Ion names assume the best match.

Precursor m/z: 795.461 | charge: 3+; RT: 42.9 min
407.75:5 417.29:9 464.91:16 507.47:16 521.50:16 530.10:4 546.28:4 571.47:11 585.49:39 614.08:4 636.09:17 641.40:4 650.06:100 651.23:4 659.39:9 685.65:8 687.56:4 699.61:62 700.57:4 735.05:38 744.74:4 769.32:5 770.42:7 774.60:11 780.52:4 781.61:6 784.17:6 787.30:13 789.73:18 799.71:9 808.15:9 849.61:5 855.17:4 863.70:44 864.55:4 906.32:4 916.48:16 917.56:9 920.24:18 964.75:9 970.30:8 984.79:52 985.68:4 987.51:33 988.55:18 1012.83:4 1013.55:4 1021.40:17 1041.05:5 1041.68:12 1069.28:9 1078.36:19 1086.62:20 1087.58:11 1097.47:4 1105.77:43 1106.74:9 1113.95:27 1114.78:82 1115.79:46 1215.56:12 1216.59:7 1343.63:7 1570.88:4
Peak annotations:
- 407.75: b3^2
- 417.29: y3
- 464.91: b5^2
- 521.50: b6^2
- 546.28: y4
- 585.49: b7^2
- 650.06: b8^2
- 659.39: y5
- 699.61: b9^2
- 735.05: b10^2
- 769.32: y6-18
- 770.42: y6-17
- 787.30: y6
- 789.73: p-18^3
- 799.71: b11^2
- 863.70: b12^2
- 916.48: y7
- 917.56: y7 13C
- 920.24: b13^2
- 964.75: y15^2
- 984.79: b14^2
- 987.51: y8
- 988.55: y8 13C
- 1021.40: y16^2
- 1041.05: b15^2
- 1041.68: b6
- 1086.62: y9
- 1087.58: y9 13C
- 1105.77: b16^2
- 1215.56: y10
- 1216.59: y10 13C
- 1343.63: y11
- 1570.88: y14
Match: (+229.16)-NLK(+229.16)GGLQEVAEQLELER (prob. 99%)
Mods: a TMT 6/10/11-plex tag on the N-terminus and a TMT 6/10/11-plex tag on K3
Formula: C98[13C]8H180N26[15N]2O33
Calculated mass: 2383.3477 Da
Bonds covered: 15 of 16
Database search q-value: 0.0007
From protein: CCR4-NOT transcription complex subunit 7 (CNOT7, Q9UIV1)
Organism: Homo sapiens
Measured neutral mass: 2383.361 Da
Order not fixed by the main ion series: none

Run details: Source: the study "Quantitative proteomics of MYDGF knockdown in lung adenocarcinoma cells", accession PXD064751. The sample is from Homo sapiens. The digest was prepared with trypsin. Mass spectrometer: Orbitrap Fusion Lumos. Fragmentation method: CID. Fragments were measured at unit resolution, so match them within 0.5 m/z.